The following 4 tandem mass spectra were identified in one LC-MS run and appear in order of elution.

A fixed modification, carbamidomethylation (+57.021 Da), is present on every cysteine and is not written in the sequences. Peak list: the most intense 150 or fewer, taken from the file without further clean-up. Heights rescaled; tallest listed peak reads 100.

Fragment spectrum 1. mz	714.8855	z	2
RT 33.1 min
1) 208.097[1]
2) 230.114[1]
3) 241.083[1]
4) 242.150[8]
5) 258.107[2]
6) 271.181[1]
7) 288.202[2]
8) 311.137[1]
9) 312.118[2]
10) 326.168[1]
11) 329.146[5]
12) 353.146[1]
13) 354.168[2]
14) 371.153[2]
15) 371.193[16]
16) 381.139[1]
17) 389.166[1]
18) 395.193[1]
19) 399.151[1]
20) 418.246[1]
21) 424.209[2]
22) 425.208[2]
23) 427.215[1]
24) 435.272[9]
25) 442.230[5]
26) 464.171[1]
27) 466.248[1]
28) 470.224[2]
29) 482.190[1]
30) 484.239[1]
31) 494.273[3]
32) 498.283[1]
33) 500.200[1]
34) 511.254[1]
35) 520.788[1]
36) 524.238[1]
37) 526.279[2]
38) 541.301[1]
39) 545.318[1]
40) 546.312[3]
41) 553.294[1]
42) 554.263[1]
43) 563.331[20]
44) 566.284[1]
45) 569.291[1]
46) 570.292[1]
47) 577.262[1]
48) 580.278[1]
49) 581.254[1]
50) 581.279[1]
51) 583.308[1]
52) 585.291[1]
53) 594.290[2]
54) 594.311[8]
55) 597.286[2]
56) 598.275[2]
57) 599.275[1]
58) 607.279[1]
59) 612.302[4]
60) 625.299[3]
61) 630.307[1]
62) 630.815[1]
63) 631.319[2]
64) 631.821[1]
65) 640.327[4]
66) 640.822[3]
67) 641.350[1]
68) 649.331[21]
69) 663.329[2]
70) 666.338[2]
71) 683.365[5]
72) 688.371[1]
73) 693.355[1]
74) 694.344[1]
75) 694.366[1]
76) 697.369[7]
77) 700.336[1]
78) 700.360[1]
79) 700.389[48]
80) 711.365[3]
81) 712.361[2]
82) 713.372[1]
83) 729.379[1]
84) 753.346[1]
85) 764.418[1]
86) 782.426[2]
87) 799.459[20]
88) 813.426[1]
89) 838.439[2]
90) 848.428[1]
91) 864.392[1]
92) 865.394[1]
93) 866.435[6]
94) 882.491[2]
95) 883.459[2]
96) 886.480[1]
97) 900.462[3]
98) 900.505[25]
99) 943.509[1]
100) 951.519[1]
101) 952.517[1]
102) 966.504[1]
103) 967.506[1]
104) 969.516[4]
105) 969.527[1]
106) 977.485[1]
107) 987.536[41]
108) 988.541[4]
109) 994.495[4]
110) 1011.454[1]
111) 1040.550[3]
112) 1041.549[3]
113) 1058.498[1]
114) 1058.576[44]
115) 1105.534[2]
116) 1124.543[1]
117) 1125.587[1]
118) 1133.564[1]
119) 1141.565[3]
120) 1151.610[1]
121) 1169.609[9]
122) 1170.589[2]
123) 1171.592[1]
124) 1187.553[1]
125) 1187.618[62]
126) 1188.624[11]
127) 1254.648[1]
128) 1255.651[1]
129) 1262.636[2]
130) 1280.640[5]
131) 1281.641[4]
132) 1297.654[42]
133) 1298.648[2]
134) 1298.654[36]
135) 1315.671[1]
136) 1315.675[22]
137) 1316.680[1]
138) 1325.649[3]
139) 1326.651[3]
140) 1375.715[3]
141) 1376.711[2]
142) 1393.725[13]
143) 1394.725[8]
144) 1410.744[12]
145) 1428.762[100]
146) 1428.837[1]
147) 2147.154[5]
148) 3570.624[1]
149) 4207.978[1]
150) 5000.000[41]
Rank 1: LQEASTVHQFIR
P(correct): 99%
Next best: n/a
Modifications: none; Bond coverage: 11 of 11; Order not fixed by the main ion series: none
Ion assignments: 230.114 internal-QE-CO, 242.150 b2, 258.107 internal-QE, 271.181 y2-NH3, 288.202 y2, 311.137 internal-QEA-H2O, 329.146 internal-QEA, 354.168 b3-NH3, 371.193 b3, 389.166 internal-EAST, 418.246 y3-NH3, 435.272 y3, 442.230 b4, 494.273 y8 2+, 511.254 b5-H2O, 520.788 y9-H2O 2+, 526.279 internal-HQFI, 545.318 y4-H2O, 563.331 y4, 594.311 y10 2+, 612.302 b6-H2O, 630.307 b6, 649.331 y11-H2O 2+, 683.365 y5-NH3, 700.389 y5, 711.365 b7-H2O, 729.379 b7, 782.426 y6-NH3, 799.459 y6, 838.439 a8, 848.428 b8-H2O, 866.435 b8, 882.491 y7-H2O, 900.505 y7, 966.504 a9, 967.506 a9 isotope, 969.527 y8-H2O, 987.536 y8, 988.541 y8 isotope, 994.495 b9, 1041.549 y9-NH3, 1058.576 y9, 1124.543 b10-NH3, 1141.565 b10, 1169.609 y10-H2O, 1170.589 y10-NH3, 1171.592 y10-NH3 isotope, 1187.618 y10, 1188.624 y10 isotope, 1254.648 b11, 1255.651 b11 isotope, 1315.675 y11, 1316.680 y11 isotope, 1428.762 p

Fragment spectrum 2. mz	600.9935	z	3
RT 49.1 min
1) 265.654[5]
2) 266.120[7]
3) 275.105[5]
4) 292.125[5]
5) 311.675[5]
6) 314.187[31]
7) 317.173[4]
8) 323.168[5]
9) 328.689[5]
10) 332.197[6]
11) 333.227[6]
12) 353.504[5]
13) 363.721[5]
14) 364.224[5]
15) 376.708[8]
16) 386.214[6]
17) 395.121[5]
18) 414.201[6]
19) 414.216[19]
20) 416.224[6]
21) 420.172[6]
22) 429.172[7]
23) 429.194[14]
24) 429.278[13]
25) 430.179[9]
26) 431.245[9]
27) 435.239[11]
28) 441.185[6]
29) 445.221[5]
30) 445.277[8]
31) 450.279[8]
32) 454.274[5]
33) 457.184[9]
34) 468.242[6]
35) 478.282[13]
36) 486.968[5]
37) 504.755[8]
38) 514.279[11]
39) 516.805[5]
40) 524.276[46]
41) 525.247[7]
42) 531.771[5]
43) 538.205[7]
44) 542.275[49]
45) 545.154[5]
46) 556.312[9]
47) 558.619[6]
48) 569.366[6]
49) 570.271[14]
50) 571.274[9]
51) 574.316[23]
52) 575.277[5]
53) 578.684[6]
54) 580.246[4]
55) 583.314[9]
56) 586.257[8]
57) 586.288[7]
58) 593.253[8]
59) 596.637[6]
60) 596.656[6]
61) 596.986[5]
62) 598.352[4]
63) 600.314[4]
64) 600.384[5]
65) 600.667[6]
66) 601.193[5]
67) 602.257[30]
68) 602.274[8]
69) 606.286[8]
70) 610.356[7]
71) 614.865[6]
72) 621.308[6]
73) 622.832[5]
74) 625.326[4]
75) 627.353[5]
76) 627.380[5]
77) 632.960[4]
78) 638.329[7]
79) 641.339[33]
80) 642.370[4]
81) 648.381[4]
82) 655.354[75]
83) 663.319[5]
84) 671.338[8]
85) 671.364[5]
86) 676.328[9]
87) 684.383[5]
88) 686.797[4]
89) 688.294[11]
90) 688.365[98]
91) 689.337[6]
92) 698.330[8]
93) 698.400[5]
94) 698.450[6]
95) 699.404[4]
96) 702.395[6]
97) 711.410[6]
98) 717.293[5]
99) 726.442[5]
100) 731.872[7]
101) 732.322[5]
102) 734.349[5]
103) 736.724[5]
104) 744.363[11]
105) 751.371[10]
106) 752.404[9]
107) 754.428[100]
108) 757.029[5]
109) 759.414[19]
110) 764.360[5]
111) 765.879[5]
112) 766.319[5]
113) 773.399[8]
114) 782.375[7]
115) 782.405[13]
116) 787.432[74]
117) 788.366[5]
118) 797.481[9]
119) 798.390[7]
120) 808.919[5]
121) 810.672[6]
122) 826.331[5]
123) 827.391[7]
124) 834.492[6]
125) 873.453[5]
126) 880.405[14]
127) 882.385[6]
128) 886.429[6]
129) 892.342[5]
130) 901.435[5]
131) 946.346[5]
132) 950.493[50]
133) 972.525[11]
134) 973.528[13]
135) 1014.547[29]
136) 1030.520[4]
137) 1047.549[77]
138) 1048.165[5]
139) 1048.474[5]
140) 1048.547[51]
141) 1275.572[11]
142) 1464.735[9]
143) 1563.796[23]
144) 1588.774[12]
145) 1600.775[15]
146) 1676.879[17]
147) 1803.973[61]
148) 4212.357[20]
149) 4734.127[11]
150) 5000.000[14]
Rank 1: IYHQIVPYVNENALK
P(correct): 99%
Next best: n/a
Modifications: none; Bond coverage: 9 of 14; Order not fixed by the main ion series: I1-H3, N12-K15
Ion assignments: 386.214 a3, 414.216 b3, 429.172 internal-NENA, 445.277 y4, 478.282 internal-HQIV, 514.279 a4, 524.276 y9 2+, 525.247 b4-NH3, 542.275 b4, 556.312 y5-H2O, 574.316 y5, 638.329 b5-NH3, 655.354 b5, 671.338 y6-NH3, 688.365 y6, 754.428 b6, 787.432 y7, 950.493 y8, 1014.547 b8, 1030.520 y9-NH3, 1047.549 y9, 1048.547 y9 isotope

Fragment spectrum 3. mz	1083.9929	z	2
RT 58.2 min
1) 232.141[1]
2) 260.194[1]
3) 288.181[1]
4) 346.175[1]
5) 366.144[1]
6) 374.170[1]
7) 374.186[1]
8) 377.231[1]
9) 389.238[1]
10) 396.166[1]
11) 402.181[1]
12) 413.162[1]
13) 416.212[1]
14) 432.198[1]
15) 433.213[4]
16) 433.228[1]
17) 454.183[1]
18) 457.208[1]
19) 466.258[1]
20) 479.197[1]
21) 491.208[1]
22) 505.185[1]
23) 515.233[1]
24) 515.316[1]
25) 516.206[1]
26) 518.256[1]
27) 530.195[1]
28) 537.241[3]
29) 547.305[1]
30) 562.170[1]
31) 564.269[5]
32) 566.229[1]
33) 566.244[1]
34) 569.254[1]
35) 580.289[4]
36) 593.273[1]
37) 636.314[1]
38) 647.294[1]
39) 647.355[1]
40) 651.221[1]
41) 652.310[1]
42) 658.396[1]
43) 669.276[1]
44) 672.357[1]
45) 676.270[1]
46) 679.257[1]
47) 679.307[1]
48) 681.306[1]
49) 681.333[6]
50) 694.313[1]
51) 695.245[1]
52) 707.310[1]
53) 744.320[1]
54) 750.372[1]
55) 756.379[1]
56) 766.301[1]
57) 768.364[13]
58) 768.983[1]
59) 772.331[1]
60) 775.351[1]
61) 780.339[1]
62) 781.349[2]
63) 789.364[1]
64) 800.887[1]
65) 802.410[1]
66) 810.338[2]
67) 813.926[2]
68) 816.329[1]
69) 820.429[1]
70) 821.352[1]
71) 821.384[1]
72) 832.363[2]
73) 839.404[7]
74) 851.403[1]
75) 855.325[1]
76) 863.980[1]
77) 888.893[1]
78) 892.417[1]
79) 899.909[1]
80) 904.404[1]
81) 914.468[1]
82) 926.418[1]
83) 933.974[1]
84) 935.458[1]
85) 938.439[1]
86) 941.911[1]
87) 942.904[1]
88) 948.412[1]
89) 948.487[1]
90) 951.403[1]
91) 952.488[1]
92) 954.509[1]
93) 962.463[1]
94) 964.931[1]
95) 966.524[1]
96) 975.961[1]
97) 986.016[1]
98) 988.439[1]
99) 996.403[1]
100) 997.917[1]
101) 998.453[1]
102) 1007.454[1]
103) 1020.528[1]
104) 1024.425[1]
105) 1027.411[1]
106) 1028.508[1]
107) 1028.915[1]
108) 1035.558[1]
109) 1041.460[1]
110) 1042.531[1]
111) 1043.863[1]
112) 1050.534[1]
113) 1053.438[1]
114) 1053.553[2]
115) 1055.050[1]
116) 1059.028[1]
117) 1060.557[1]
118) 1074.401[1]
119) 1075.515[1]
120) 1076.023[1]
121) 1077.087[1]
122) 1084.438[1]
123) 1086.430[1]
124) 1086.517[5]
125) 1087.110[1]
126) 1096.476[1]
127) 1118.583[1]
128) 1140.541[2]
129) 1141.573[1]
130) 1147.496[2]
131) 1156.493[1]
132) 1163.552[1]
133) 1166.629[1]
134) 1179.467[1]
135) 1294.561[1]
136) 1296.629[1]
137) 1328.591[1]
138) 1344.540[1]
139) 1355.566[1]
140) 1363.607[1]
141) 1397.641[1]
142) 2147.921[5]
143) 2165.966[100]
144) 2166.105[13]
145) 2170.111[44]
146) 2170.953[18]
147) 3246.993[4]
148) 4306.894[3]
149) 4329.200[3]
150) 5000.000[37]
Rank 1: TALYDESCSSTLASTFSNGR
P(correct): 90%
Next best: n/a
Modifications: only the fixed ones; Bond coverage: 11 of 19; Order not fixed by the main ion series: T1-D5, E6-S7, C8-S9, S17-N18, G19-R20
Ion assignments: 232.141 y2, 433.213 y4, 564.269 b5, 580.289 y5, 681.333 y6, 694.313 y13 2+, 768.364 y7, 780.339 b7, 821.384 y8-H2O, 839.404 y8, 935.458 y9-NH3, 952.488 y9, 1027.411 b9, 1053.553 y10, 1328.591 b12

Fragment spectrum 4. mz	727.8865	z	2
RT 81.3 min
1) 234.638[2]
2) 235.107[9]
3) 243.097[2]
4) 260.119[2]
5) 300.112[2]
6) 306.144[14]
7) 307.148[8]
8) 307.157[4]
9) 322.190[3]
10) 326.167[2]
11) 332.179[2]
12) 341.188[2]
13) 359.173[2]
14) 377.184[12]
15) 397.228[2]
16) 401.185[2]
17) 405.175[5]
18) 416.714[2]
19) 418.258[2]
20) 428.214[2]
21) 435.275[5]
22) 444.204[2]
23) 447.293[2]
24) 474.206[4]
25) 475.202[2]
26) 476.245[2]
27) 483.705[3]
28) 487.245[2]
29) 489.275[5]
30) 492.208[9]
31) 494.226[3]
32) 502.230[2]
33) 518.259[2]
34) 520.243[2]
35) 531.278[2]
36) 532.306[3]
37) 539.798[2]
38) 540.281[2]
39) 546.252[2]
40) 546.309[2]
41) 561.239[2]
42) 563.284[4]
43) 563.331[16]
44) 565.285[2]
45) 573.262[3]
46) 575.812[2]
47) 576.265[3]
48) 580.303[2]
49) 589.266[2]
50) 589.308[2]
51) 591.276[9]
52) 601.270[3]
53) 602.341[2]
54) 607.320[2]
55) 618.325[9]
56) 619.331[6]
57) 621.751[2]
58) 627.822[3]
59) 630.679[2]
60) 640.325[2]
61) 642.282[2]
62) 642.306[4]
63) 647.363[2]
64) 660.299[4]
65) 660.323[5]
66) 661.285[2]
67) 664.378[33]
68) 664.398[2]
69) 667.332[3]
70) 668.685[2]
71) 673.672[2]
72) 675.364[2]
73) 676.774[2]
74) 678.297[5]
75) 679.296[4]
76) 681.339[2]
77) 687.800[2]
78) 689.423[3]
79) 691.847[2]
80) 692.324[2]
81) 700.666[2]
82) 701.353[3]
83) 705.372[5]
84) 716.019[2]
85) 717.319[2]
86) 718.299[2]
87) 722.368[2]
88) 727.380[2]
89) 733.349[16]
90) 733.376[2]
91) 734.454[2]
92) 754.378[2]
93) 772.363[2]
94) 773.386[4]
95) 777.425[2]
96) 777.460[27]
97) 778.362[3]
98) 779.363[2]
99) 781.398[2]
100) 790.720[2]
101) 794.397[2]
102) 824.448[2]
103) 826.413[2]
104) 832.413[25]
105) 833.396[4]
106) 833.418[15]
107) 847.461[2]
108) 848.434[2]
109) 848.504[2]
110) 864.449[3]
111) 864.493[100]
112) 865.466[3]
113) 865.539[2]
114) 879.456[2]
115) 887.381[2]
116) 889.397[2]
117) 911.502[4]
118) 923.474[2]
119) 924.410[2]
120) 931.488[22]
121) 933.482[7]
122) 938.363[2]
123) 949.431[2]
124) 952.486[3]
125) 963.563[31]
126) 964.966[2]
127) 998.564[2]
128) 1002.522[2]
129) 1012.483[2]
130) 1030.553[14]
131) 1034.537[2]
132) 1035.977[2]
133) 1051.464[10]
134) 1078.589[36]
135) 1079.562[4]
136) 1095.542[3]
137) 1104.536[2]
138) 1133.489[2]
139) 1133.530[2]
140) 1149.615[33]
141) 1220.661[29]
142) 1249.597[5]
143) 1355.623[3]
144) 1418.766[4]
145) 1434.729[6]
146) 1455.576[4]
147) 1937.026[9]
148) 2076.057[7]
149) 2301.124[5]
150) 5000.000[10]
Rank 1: SFAADVSITQLFR
P(correct): 99%
Next best: n/a
Modifications: none; Bond coverage: 10 of 12; Order not fixed by the main ion series: S1-F2, F12-R13
Ion assignments: 235.107 b2, 306.144 b3, 322.190 y2, 359.173 b4-H2O, 377.184 b4, 405.175 internal-FAAD, 435.275 y3, 492.208 b5, 531.278 y9-NH3 2+, 539.798 y9 2+, 546.309 y4-NH3, 563.284 a6, 563.331 y4, 573.262 b6-H2O, 591.276 b6, 660.299 b7-H2O, 664.378 y5, 675.364 y12-H2O 2+, 773.386 b8-H2O, 777.460 y6, 847.461 y7-NH3, 864.493 y7, 963.563 y8, 1078.589 y9, 1149.615 y10, 1220.661 y11

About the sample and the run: The sample was taken from Adineta vaga. Sample details: material: whole animal soluble protein extract. Digestion protease: trypsin. Instrument | timsTOF Pro.